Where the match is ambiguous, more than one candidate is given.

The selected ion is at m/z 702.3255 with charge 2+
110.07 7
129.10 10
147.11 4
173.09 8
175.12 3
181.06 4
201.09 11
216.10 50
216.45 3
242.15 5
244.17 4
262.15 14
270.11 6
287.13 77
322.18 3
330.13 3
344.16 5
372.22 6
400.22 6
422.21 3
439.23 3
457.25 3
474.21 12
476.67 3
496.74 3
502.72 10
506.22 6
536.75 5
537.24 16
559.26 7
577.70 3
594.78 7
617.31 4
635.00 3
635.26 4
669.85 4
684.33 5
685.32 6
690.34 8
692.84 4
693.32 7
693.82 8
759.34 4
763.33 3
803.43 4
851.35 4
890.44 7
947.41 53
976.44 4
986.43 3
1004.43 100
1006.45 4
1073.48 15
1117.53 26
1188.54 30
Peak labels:
175.12 → y1
216.10 → b2
242.15 → internal ALG
262.15 → y2
270.11 → b3-NH3
287.13 → b3
372.22 → a4
400.22 → b4
439.23 → b5-H2O
457.25 → b5
474.21 → y8²⁺
502.72 → y9²⁺
506.22 → y4
559.26 → y10²⁺
594.78 → y11²⁺
635.26 → y5
693.32 → prec-H2O²⁺
693.82 → prec-NH3²⁺
763.33 → y6
947.41 → y8
986.43 → y9-H2O
1004.43 → y9
1117.53 → y10
1188.54 → y11
Likeliest peptide: SQALGPSQEEDSR - confident
PTMs: none; Calculated mass: 1402.6325 Da; Precursor error: +2.8 ppm; Backbone bonds with an ion: 9 of 12; Organism: Rattus norvegicus; Measured neutral mass: 1402.636 Da

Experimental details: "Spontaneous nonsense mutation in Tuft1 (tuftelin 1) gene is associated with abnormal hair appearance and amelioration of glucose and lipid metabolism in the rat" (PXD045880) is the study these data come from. The specimen is from Rattus norvegicus. Conditions of this sample: strain: BXH6 recombinant inbred; material: liver; genotype: wild type. The digest was prepared with trypsin. Spectra were recorded on Orbitrap Exploris 480 using HCD fragmentation.